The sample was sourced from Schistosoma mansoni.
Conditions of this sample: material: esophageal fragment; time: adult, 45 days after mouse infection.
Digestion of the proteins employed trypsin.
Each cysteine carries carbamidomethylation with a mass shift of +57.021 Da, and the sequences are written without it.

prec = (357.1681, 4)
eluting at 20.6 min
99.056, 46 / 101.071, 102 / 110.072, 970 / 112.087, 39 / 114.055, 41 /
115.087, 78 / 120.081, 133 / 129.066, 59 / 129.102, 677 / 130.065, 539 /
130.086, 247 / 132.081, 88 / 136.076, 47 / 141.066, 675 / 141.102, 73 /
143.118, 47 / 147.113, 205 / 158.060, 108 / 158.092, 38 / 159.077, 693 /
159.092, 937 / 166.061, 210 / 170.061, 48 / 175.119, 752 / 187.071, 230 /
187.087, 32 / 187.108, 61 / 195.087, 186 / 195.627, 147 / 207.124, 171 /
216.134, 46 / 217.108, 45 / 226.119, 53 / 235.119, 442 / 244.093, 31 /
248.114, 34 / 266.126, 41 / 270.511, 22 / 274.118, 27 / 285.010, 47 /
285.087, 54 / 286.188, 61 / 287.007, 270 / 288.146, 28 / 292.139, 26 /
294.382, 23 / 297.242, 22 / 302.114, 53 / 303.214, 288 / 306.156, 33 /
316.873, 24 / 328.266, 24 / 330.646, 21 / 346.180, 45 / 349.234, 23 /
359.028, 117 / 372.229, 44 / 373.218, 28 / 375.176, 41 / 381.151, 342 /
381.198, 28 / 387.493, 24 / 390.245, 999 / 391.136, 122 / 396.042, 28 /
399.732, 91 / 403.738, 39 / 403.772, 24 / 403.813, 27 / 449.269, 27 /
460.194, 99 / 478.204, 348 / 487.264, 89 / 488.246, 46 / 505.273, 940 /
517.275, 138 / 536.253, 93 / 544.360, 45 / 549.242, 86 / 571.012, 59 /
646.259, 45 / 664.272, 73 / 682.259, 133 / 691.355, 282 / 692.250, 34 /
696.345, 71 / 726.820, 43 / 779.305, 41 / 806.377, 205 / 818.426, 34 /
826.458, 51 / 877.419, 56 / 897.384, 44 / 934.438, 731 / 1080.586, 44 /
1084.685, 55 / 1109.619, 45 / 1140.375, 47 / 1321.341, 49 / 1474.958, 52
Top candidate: ADAPHGADWDSKR (99%)
PTMs: none
Chemical formula: C60H88N20O21
Explained intensity: 62%
Bond coverage: 10 of 12
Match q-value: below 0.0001
From protein: Ubiquitin carboxyl-terminal hydrolase 7 (A0A3Q0KIU5)
What each peak is:
mz,ion
101.071,int. GA-28
110.072,imm H
112.087,imm R-17
129.066,int. GA
158.092,y1-17
159.077,a2
159.092,imm W
175.119,y1
187.071,b2
195.087,int. HG
195.627,y3(2+)
207.124,int. PH-28
216.134,int. SK
235.119,int. PH
244.093,int. GAD
266.126,int. HGA
274.118,int. DW-28
286.188,y2-17
292.139,int. PHG
302.114,int. DW
303.214,y2
306.156,int. APH
346.180,y5(2+)
373.218,y3-17
381.151,int. HGAD
390.245,y3
478.204,int. PHGAD
487.264,y4-18
488.246,y4-17
505.273,y4
536.253,y9(2+)
549.242,b6
691.355,y5
806.377,y6
877.419,y7
934.438,y8